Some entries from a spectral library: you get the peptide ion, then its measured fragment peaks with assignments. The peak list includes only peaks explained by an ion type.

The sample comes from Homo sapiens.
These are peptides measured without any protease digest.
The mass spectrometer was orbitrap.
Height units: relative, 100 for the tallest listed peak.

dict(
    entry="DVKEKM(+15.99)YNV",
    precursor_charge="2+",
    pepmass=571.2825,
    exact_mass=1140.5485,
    msms={84.0452: (3.1, "imm E-H2O"), 84.0813: (21.4, "imm K-NH3"), 87.0560: (2.6, "imm N"), 88.0397: (6.9, "a(1)"), 118.0868: (9.1, "y(1)"), 136.0757: (26.9, "imm Y"), 187.1079: (100.0, "a(2)"), 215.1028: (27.5, "b(2)"), 228.1712: (1.8, "VK internal"), 232.1296: (11.5, "y(2)"), 278.1154: (3.9, "YN internal"), 311.1078: (3.6, "M(+15.99)Y internal"), 343.1995: (1.8, "b(3)"), 386.2379: (2.1, "KEK internal"), 454.2310: (4.4, "b(4)-H2O"), 472.2415: (9.6, "b(4)"), 512.7395: (2.1, "b(8)²⁺"), 600.3354: (2.1, "b(5)"), 606.3226: (5.1, "y(5)-CH4SO"), 670.3208: (6.1, "y(5)"), 729.3605: (8.6, "b(6)-H2O"), 735.3658: (9.5, "y(6)-CH4SO"), 747.3707: (4.9, "b(6)"), 799.3675: (14.0, "y(6)"), 846.4407: (13.4, "b(7)-CH4SO"), 863.4587: (24.5, "y(7)-CH4SO"), 882.4423: (8.4, "a(7)"), 892.4296: (3.0, "b(7)-H2O"), 893.4082: (1.9, "b(7)-NH3"), 910.4348: (24.9, "b(7)"), 927.4558: (38.5, "y(7)"), 1141.5630: (22.7, "prec")}
)
ID confidence: confident, 99%

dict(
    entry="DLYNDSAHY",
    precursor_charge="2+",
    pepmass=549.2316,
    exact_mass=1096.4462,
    msms={86.0971: (21.0, "imm L/I"), 88.0401: (6.4, "a(1)"), 110.0719: (21.7, "imm H"), 136.0760: (67.4, "imm Y"), 182.0814: (2.6, "y(1)"), 201.1238: (100.0, "a(2)"), 209.1032: (3.4, "AH internal"), 229.1188: (19.4, "b(2)"), 296.1360: (2.4, "SAH internal"), 301.1304: (3.1, "y(2)-H2O"), 319.1404: (30.9, "y(2)"), 390.1766: (5.3, "y(3)"), 411.1642: (3.5, "DSAH internal"), 477.2087: (7.7, "y(4)"), 592.2384: (10.5, "y(5)"), 688.2733: (7.4, "y(6)-H2O"), 706.2785: (27.7, "y(6)"), 851.3253: (1.7, "y(7)-H2O"), 869.3403: (25.7, "y(7)")}
)
ID confidence: confident, 99%

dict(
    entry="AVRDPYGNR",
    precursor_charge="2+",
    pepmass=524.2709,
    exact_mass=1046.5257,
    msms={87.0560: (1.2, "imm N"), 112.0875: (5.7, "imm R-NH3"), 136.0760: (2.9, "imm Y"), 143.1183: (14.8, "a(2)"), 158.0927: (2.6, "y(1)-NH3"), 171.1133: (6.8, "b(2)"), 175.1192: (10.3, "y(1)"), 272.1362: (3.2, "y(2)-NH3"), 327.2138: (4.4, "b(3)"), 346.1843: (1.3, "y(3)"), 425.2154: (1.1, "b(4)-NH3"), 442.2414: (44.0, "b(4)"), 589.2706: (3.8, "y(5)-NH3"), 606.2991: (65.4, "y(5)"), 674.3666: (1.3, "a(6)"), 702.3567: (3.7, "b(6)"), 703.3181: (1.4, "y(6)-H2O"), 721.3284: (4.6, "y(6)"), 759.3782: (3.1, "b(7)"), 860.4001: (5.4, "y(7)-NH3"), 873.4225: (6.5, "b(8)"), 1047.5334: (100.0, "prec")}
)
ID confidence: confident, 99%

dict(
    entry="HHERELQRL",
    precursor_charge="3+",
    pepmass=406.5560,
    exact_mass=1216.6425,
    msms={86.0968: (16.4, "imm L/I"), 101.0711: (1.6, "imm Q"), 102.0559: (1.9, "imm E"), 110.0716: (100.0, "imm H"), 138.0666: (1.7, "b(2)²⁺"), 275.1270: (3.3, "b(2)"), 416.2662: (2.3, "y(3)"), 529.3442: (2.2, "y(4)"), 532.2904: (1.9, "y(8)-NH3²⁺"), 658.3887: (1.9, "y(5)"), 943.5315: (4.3, "y(7)"), 1080.5889: (34.2, "y(8)")}
)
ID confidence: confident, 98%